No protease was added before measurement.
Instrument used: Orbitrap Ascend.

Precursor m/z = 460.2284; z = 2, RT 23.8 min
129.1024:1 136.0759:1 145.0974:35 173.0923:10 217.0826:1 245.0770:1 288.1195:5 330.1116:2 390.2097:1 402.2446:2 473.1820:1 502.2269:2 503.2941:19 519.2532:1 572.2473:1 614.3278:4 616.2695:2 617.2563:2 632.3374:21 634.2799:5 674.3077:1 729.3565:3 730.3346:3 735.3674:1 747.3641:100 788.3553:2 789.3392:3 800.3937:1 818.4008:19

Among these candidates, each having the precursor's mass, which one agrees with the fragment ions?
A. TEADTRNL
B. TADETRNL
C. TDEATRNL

Option B: TADETRNL. A count of matched b and y ions gives 5 for A, 9 for B and 6 for C.

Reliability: 99%
Fragment ions: 145.0974: a2 | 173.0923: b2 | 217.0826: int(DE-CO) | 245.0770: int(DE) | 288.1195: b3 | 402.2446: y3 | 502.2269: int(DETR) | 503.2941: y4 | 614.3278: y5-H2O | 632.3374: y5 | 674.3077: b6 | 729.3565: y6-H2O | 730.3346: y6-NH3 | 747.3641: y6 | 788.3553: b7 | 800.3937: y7-H2O | 818.4008: y7